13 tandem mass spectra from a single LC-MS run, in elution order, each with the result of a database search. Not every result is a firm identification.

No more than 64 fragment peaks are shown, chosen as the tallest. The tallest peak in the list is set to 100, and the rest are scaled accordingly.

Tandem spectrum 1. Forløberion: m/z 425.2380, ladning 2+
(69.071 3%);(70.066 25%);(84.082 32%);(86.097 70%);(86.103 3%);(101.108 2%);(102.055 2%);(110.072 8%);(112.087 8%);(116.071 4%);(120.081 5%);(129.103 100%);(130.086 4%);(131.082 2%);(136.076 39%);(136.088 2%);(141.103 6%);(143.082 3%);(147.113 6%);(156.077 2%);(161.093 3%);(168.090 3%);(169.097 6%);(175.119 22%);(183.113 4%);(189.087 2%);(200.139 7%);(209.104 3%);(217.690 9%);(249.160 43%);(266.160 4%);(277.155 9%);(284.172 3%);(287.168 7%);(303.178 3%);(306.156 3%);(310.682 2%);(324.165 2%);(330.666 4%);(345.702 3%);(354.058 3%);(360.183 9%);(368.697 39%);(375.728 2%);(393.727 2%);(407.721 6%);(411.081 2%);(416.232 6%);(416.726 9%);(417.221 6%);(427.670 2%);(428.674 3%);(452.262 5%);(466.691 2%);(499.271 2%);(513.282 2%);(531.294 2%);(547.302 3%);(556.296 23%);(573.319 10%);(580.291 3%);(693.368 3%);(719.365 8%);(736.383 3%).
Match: none found
Measured neutral mass: 848.461 Da

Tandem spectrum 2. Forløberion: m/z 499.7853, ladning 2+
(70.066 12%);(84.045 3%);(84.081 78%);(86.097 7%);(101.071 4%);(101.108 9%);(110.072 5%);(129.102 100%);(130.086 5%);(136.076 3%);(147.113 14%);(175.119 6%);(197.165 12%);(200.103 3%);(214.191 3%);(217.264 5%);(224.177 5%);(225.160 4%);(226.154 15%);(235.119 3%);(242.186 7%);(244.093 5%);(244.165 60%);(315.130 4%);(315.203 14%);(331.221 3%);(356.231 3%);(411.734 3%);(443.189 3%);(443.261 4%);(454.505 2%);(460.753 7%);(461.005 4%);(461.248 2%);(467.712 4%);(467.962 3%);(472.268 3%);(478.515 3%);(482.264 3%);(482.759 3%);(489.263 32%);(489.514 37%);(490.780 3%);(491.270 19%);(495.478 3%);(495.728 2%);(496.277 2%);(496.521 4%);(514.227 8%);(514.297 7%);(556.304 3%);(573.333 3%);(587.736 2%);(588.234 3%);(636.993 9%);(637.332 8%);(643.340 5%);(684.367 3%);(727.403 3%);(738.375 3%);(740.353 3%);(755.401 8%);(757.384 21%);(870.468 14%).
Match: LKAQDQAPK (40%); alternatively LKAQDQPAK (5%)
The peaks leave doubt about the order of one residue pair.
Measured neutral mass: 997.556 Da
Assigned peaks under the best match: 70.066 [immonium P], 84.045 [immonium Q-17], 84.081 [immonium K-17], 86.097 [immonium L/I], 101.071 [immonium Q], 101.108 [immonium K], 129.102 [y1-18], 130.086 [y1-17], 147.113 [y1], 214.191 [a2], 224.177 [b2-18], 225.160 [b2-17], 226.154 [y2-18], 242.186 [b2], 244.165 [y2], 315.130 [internal AQD], 315.203 [y3], 443.189 [internal AQDQ], 443.261 [y4], 490.780 [precursor-18^2], 491.270 [precursor-17^2], 556.304 [b5], 684.367 [b6], 738.375 [b7-17], 740.353 [y7-17], 755.401 [b7], 757.384 [y7]

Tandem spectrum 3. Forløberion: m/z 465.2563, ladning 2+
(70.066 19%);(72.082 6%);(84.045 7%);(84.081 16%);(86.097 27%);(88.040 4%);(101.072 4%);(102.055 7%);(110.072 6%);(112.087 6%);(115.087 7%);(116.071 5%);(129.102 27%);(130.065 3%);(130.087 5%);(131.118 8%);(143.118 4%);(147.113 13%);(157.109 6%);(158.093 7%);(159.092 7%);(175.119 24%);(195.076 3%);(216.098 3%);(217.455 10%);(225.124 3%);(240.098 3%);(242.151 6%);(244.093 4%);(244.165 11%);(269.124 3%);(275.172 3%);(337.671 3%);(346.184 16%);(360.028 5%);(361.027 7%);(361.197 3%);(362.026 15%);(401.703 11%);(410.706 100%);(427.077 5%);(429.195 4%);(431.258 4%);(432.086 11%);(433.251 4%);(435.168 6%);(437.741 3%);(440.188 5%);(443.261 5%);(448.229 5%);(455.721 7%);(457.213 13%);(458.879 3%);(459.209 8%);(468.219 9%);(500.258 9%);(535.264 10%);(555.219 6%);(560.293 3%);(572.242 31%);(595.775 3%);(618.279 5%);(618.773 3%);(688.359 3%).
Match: LQQEGVQK (70%)
Measured neutral mass: 928.498 Da
Assigned peaks: 72.082 [immonium V], 84.045 [immonium E-18], 84.081 [immonium K-17], 86.097 [immonium L/I], 101.072 [immonium Q], 102.055 [immonium E], 129.102 [y1-18], 130.087 [y1-17], 147.113 [y1], 225.124 [b2-17], 242.151 [b2], 275.172 [y2], 431.258 [y4], 560.293 [y5], 688.359 [y6]
Likely interfering peptide: RGGADDERSSWR [z=3] - 175.119 [y1], 361.197 [y2], 448.229 [y3], 457.213 [b5], 535.264 [y4], 572.242 [b6]

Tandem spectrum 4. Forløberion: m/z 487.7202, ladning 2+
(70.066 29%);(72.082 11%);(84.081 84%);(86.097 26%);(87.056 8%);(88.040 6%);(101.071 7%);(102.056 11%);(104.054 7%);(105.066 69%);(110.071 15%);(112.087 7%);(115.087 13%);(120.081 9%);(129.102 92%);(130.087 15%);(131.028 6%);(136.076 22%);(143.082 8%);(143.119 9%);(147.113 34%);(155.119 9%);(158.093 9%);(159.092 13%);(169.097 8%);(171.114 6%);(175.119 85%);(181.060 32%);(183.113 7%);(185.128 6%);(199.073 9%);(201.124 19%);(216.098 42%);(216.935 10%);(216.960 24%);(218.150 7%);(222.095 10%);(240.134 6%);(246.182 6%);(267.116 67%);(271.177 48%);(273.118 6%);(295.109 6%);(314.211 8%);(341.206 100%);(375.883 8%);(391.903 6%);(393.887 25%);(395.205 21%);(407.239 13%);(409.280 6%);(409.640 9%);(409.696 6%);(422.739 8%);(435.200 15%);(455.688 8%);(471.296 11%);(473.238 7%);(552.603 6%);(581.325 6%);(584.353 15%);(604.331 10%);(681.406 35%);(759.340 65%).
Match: no peptide assigned
Measured neutral mass: 973.426 Da

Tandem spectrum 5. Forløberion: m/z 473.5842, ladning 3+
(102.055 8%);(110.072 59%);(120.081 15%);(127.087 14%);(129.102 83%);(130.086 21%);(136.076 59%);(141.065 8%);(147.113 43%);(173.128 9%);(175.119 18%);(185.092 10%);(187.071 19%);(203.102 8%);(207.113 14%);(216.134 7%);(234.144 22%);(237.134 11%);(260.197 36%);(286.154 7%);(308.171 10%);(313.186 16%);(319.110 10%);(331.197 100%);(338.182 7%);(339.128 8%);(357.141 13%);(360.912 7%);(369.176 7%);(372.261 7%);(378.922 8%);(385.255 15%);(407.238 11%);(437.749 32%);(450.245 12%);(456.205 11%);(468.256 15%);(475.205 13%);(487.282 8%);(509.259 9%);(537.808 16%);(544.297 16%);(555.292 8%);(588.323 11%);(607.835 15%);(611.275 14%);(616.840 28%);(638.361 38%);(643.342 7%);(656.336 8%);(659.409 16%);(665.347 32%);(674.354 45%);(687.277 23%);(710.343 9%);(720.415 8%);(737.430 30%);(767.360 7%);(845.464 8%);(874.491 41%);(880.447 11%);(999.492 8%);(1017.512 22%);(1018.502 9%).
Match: unassigned
Measured neutral mass: 1417.731 Da

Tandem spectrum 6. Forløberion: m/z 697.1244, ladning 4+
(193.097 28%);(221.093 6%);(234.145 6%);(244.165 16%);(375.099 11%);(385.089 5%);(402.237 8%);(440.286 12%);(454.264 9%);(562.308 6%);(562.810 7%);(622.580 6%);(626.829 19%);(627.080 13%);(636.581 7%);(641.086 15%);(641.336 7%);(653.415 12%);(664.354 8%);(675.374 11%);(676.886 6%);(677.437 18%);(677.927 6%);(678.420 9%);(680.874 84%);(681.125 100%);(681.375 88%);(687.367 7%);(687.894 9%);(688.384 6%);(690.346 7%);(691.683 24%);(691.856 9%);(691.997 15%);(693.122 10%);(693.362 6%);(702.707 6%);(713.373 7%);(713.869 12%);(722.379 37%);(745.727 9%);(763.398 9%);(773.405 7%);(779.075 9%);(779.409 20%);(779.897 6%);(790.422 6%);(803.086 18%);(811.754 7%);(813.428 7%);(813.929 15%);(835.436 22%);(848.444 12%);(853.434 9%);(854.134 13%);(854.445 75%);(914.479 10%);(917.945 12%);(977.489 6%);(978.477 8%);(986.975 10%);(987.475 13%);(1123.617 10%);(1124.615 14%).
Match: unknown
Measured neutral mass: 2784.468 Da

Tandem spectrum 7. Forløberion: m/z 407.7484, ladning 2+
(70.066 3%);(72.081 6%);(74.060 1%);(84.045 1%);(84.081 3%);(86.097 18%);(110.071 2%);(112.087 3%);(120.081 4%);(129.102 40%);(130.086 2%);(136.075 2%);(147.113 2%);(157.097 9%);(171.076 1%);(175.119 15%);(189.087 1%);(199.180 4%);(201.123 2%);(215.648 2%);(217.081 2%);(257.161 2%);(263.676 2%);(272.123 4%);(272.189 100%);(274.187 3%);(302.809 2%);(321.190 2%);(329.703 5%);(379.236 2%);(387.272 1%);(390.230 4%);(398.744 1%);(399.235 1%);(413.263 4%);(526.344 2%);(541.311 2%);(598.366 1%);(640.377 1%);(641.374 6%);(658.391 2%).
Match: no reliable match
Measured neutral mass: 813.482 Da

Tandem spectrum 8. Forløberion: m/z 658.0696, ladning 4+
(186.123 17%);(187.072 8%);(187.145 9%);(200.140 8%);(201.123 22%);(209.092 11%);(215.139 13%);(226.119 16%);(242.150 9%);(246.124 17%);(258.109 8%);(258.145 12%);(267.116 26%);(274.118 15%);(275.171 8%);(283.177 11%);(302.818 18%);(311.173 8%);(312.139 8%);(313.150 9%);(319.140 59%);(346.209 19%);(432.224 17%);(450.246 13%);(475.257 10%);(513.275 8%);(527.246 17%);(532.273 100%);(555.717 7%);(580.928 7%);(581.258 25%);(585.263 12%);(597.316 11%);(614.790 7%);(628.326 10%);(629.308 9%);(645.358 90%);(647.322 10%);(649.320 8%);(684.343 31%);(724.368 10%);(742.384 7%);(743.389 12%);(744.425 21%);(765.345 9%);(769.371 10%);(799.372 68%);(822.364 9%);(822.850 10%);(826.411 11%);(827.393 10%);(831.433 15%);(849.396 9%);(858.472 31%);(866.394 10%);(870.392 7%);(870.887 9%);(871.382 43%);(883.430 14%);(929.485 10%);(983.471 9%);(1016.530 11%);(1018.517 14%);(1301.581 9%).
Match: no reliable match
Measured neutral mass: 2628.249 Da

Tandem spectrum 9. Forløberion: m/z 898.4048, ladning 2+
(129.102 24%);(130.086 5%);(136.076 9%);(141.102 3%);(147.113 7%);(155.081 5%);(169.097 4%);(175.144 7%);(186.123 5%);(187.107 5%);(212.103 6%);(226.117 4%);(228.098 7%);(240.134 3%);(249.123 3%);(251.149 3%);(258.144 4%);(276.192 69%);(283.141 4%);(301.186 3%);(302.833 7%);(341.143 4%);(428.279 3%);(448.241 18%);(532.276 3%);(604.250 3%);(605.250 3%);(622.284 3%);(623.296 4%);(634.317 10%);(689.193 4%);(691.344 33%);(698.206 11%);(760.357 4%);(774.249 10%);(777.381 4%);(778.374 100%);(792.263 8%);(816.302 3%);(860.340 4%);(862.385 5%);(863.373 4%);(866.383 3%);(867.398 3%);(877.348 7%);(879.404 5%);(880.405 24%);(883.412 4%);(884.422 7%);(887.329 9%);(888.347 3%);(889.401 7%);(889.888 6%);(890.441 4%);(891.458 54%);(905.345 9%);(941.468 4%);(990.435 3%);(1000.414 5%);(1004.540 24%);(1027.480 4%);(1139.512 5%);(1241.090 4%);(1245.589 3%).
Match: no peptide assigned
Measured neutral mass: 1794.795 Da

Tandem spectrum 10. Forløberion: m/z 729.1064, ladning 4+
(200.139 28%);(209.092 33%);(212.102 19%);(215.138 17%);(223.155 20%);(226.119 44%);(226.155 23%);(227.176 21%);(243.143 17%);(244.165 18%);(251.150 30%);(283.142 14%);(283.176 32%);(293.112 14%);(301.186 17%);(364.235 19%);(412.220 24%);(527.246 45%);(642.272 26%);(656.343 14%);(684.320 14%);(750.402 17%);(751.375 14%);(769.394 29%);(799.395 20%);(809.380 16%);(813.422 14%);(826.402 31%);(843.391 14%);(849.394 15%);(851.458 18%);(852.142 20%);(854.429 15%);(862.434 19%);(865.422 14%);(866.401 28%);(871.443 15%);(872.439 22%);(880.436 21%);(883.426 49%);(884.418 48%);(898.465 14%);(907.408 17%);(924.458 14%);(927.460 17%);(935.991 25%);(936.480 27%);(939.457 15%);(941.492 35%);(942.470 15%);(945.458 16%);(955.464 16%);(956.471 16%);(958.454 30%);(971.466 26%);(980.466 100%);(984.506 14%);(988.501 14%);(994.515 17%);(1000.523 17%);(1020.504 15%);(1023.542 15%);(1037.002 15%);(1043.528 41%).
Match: no confident match
Measured neutral mass: 2912.396 Da

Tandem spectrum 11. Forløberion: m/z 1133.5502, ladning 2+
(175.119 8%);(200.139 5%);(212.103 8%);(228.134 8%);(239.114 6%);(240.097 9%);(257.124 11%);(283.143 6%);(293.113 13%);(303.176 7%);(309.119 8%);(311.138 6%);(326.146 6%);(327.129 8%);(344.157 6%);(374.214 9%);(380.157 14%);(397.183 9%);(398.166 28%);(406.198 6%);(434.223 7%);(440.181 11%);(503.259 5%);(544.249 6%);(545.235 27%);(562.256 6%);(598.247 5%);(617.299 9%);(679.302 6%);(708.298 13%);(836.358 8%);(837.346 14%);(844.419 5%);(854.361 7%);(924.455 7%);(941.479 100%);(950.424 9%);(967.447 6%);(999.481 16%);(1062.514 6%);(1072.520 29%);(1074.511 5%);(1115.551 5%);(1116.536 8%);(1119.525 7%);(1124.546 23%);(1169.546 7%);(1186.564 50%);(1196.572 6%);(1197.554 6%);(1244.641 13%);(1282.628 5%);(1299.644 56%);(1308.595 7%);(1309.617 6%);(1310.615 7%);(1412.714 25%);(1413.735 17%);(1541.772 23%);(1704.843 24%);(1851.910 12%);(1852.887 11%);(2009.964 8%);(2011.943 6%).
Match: none found
Measured neutral mass: 2265.086 Da

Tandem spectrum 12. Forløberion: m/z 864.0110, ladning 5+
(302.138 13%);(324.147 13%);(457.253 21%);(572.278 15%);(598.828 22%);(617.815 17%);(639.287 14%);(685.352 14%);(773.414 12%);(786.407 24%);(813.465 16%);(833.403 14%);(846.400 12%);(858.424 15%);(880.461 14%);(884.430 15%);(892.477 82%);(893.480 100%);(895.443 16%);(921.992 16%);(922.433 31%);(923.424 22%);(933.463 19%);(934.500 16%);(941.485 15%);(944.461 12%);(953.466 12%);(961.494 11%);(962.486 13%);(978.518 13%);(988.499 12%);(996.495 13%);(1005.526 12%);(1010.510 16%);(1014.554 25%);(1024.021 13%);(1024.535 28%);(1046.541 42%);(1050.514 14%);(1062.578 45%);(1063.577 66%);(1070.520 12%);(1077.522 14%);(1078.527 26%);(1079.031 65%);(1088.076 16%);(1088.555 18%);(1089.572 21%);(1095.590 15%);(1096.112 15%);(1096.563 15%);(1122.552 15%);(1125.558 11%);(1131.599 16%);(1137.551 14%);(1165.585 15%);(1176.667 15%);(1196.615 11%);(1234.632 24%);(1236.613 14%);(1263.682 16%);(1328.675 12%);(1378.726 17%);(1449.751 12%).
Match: none found
Measured neutral mass: 4315.019 Da

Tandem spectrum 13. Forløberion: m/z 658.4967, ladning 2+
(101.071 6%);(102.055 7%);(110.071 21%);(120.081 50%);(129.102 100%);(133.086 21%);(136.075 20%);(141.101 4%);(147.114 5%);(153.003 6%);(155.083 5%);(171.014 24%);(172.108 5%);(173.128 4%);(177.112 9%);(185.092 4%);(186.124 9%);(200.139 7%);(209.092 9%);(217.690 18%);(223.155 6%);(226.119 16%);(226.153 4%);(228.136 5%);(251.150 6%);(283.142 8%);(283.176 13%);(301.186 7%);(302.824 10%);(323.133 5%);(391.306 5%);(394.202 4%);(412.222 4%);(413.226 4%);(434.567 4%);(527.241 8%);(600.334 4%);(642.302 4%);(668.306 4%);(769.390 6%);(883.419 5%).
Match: unidentified
Measured neutral mass: 1314.979 Da

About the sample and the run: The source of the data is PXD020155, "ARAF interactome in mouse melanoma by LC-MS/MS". Sampled organism(s): Mus musculus. Sample details: strain: NRAS-mutated mouse melanoma cells; material: cultured melanoma cells; medium: HAM F-12 with 10% fetal bovine serum; extract: anti-ARAF immunoprecipitation, on-bead tryptic digest. Protease for the digest: trypsin. MS instrument: Q Exactive HF-X | fragmentation: HCD.